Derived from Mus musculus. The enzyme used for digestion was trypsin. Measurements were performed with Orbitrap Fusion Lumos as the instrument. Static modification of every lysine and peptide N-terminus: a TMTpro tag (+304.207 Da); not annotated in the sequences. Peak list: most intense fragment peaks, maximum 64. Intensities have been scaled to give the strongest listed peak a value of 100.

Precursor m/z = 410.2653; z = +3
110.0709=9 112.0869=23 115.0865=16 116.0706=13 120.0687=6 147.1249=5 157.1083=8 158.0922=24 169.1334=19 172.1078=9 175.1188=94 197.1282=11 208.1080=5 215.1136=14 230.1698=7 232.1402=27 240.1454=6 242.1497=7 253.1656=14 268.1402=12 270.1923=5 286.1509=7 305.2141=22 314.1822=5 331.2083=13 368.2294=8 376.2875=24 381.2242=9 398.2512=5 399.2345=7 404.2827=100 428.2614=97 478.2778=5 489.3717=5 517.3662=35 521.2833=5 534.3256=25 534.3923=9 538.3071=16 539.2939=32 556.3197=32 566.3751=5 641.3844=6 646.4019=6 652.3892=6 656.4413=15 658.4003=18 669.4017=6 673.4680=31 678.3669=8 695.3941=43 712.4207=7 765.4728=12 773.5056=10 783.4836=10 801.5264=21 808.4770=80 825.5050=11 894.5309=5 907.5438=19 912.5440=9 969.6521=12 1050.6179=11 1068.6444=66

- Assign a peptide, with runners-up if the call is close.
  - VIRQPVGR (prob. 99%)

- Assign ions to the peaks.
  112.0869	Imm-R-NH3
157.1083	y1-H2O
158.0922	y1-NH3
169.1334	internal PV-CO
175.1188	y1
197.1282	internal PV
215.1136	y2-NH3
232.1402	y2
270.1923	internal IR
305.2141	intact tag
314.1822	y3-NH3
331.2083	y3
376.2875	a1
398.2512	internal IRQ
404.2827	b1
428.2614	y4
489.3717	a2
517.3662	b2
539.2939	y5-NH3
556.3197	y5
656.4413	b3-NH3
673.4680	b3
695.3941	y6-NH3
712.4207	y6
801.5264	b4
808.4770	y7-NH3
825.5050	y7